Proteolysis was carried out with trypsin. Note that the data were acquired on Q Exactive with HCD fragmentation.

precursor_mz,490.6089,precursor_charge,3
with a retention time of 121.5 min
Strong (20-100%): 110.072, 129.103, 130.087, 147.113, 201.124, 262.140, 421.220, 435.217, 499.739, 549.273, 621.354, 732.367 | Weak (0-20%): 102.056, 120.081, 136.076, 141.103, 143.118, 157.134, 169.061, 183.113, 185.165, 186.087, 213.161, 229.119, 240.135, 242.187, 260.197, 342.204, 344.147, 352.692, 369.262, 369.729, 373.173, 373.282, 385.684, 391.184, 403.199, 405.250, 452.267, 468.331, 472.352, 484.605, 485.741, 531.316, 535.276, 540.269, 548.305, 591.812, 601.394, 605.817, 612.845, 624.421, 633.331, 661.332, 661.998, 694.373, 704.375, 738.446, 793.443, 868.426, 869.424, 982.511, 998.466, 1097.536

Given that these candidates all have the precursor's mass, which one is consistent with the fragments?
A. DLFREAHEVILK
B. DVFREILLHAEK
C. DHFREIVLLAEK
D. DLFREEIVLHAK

DLFREAHEVILK (A). Compare the matched b and y ions: 19 for A, 1 for B, 1 for C and 5 for D.

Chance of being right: 0.99
Marked peaks:
immonium E: 102.056
immonium H: 110.072
immonium F: 120.081
y1-H2O: 129.103
y1-NH3: 130.087
y1: 147.113
internal-VI-CO: 185.165
a2: 201.124
internal-VI: 213.161
b2: 229.119
y2-H2O: 242.187
y2: 260.197
internal-EVI: 342.204
y6^2: 369.729
y3: 373.282
y7^2: 405.250
b7^2: 435.217
y11^3: 452.267
y4: 472.352
precursor-H2O^3: 484.605
b8^2: 499.739
b9-H2O^2: 540.269
b9^2: 549.273
y5: 601.394
b10^2: 605.817
y10-NH3^2: 612.845
y10^2: 621.354
b5: 661.332
a6: 704.375
b6: 732.367
y6: 738.446
b7: 869.424
b8: 998.466
b9: 1097.536